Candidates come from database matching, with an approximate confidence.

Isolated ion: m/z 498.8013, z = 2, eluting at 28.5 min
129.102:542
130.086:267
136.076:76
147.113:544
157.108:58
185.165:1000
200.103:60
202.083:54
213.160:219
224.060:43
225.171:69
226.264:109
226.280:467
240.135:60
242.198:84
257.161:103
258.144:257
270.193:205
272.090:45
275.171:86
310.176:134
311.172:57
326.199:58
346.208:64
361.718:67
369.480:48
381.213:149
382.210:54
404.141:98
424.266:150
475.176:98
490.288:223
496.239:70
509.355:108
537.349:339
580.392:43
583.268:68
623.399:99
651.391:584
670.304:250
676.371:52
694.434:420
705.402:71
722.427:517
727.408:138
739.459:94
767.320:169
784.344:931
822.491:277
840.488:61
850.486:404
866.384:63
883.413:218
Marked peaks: 147.113 is y1; 275.171 is y2; 346.208 is y3; 727.408 is y7; 840.488 is y8; 270.193 is b2; 424.266 is b4; 537.349 is b5; 651.391 is b6; 326.199 is b6++; 722.427 is b7; 361.718 is b7++; 850.486 is b8; 129.102 is y1-H2O; 130.086 is y1-NH3; 257.161 is y2-H2O; 258.144 is y2-NH3; 705.402 is b7-NH3; 242.198 is a2; 509.355 is a5; 623.399 is a6; 694.434 is a7; 822.491 is a8; 490.288 is parent-NH3++; 382.210 is int PGLN
Match: RLPGLNAQK
ID confidence: 0.99
Formula: C43H77N15O12; Cleavages seen: 7 of 8; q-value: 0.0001; Taxon: Chlamydomonas reinhardtii; Neutral mass: 995.588 Da

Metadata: Species in the dataset: Synechocystis sp. PCC 6803 and Chlamydomonas reinhardtii. Experimental condition: extract: co-immunoprecipitation eluate, in-gel trypsin digest. The digest was prepared with trypsin. Which fragmentation method? HCD.